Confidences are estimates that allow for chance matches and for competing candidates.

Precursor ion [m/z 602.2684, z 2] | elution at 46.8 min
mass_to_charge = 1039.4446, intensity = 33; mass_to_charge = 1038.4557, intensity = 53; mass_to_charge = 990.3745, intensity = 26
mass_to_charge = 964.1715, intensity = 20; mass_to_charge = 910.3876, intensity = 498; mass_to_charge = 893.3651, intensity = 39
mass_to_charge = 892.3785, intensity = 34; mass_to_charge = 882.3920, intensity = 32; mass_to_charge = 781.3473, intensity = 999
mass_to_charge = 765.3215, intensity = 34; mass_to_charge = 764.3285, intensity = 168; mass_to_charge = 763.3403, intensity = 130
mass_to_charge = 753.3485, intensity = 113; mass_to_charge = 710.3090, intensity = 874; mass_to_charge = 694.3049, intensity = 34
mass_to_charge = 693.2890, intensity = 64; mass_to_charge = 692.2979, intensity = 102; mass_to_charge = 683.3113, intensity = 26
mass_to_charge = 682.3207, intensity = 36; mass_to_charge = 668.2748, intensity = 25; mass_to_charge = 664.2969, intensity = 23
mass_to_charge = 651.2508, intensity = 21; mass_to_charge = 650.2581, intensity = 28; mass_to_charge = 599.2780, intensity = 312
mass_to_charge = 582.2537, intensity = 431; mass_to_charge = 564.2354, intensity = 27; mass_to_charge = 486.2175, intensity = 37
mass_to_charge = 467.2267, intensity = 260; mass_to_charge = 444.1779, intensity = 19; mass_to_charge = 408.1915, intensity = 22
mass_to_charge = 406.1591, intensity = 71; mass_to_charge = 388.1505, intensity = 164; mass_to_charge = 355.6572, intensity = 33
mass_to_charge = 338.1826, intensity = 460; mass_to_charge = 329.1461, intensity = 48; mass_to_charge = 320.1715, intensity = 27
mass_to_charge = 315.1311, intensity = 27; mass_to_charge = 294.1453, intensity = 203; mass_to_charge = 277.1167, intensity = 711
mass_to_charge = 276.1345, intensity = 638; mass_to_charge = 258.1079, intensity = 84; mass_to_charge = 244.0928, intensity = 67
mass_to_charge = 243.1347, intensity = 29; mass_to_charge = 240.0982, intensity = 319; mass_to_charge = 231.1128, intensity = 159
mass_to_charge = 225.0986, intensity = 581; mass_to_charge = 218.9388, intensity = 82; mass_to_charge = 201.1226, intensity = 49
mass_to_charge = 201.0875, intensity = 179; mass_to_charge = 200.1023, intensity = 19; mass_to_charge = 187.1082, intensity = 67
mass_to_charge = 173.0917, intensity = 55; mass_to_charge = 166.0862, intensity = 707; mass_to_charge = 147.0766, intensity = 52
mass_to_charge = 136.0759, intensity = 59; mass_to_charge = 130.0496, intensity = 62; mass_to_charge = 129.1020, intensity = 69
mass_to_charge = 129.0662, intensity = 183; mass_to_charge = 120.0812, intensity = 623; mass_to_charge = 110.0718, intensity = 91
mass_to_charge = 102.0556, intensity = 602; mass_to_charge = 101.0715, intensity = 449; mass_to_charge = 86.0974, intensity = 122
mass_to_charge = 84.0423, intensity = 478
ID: SHIEDQAEQF 99%
Formula: C51H74N14O20 | Theoretical neutral mass: 1202.5204 Da | Explained intensity: 83% | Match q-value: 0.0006 | Measured neutral mass: 1202.522 Da | Stretches of unproven order: S1-H2
Annotation:
* 86.0974 = immonium L/I
* 101.0715 = immonium Q
* 102.0556 = immonium E
* 110.0718 = immonium H
* 120.0812 = immonium F
* 166.0862 = y1
* 173.0917 = int AE-CO
* 200.1023 = int QA
* 201.0875 = int AE
* 225.0986 = b2
* 240.0982 = int EQ-H2O
* 243.1347 = int IE
* 244.0928 = int DQ
* 258.1079 = int EQ
* 276.1345 = y2-H2O
* 277.1167 = y2-NH3
* 294.1453 = y2
* 315.1311 = int DQA
* 320.1715 = b3-H2O
* 329.1461 = int QAE
* 338.1826 = b3
* 355.6572 = b6 2+
* 406.1591 = y3-NH3
* 467.2267 = b4
* 486.2175 = int IEDQ
* 564.2354 = b5-H2O
* 582.2537 = b5
* 682.3207 = a6
* 692.2979 = b6-H2O
* 693.2890 = b6-NH3
* 710.3090 = b6
* 753.3485 = a7
* 763.3403 = b7-H2O
* 764.3285 = b7-NH3
* 781.3473 = b7
* 882.3920 = a8
* 892.3785 = b8-H2O
* 893.3651 = b8-NH3
* 910.3876 = b8
* 1038.4557 = b9

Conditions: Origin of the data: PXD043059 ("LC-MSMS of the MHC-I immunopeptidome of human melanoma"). In terms of species, the sample is from Homo sapiens. Sample details: extract: MHC class I immunoprecipitated peptides. No protease was added before measurement. MS/MS acquired on orbitrap.